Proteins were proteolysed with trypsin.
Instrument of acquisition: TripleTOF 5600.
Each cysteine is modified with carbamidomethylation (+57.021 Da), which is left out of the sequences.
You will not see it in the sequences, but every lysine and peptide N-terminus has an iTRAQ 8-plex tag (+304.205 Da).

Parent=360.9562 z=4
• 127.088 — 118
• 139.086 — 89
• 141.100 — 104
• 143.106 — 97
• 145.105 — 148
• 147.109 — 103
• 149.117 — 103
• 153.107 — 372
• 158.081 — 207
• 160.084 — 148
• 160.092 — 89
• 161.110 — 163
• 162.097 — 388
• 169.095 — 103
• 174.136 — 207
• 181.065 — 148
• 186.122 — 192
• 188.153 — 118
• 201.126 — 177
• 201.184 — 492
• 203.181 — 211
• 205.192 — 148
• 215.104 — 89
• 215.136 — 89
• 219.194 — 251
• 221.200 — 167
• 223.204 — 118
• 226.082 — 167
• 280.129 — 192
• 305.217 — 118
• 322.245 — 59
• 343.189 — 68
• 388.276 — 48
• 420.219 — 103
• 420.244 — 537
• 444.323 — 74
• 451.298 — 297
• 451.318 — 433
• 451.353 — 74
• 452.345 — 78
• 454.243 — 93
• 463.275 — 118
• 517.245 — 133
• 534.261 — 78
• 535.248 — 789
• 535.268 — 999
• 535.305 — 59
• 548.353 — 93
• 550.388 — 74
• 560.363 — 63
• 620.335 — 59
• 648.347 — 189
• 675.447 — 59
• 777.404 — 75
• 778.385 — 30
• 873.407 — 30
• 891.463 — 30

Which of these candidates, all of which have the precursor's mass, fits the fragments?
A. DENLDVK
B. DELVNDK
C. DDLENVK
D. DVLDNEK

The answer is C, DDLENVK. In terms of matched b and y ions, the counts are 3 for A, 2 for B, 6 for C and 2 for D.

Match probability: 99%
Fragment annotation: 420.244: b(1), 451.318: y(1), 535.268: b(2), 550.388: y(2), 648.347: b(3), 777.404: b(4)